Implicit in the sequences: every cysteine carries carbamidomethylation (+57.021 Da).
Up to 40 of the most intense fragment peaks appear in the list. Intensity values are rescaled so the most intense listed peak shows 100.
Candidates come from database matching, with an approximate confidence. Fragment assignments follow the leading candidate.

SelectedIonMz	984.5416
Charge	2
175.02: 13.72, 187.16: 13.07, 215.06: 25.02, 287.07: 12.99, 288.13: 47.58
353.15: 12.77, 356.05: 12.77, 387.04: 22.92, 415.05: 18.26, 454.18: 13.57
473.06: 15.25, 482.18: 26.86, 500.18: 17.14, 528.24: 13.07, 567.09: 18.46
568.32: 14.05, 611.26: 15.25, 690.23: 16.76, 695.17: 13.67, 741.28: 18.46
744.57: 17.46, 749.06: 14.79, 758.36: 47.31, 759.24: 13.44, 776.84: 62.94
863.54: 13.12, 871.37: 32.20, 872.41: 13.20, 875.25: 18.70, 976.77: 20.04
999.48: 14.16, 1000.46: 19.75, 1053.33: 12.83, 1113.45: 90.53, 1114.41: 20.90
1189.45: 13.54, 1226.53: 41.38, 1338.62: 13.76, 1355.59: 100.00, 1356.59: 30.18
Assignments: 1355.59 (y11) | 1113.45 (y9) | 288.13 (y2) | 758.36 (y6) | 1226.53 (y10) | 871.37 (y7) | 1356.59 (y11 isotope) | 482.18 (b5-H2O) | 215.06 (b2) | 1114.41 (y9 isotope) | 741.28 (y6-NH3) | 500.18 (b5) | 999.48 (y8) | 1338.62 (y11-NH3) | 175.02 (y1) | 759.24 (y6 isotope) | 872.41 (y7 isotope) | 187.16 (a2)
Best match: ITLDGIEINQINLQDLR
Estimated probability: 0.99
Modifications: none
Elemental formula: C85H146N24O29
Precursor error: -0.1 ppm
Cleavages seen: 10 of 16
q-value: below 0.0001
Protein: ABC transporter related (Tery_0828, Q117T2)
Location: 411-427
Protein's organism: Trichodesmium erythraeum

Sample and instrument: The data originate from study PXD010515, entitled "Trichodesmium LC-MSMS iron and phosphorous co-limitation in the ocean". Derived from Trichodesmium erythraeum IMS101. Proteins were proteolysed with trypsin. The instrument used was Orbitrap Fusion. Fragment tolerance: 0.5 m/z.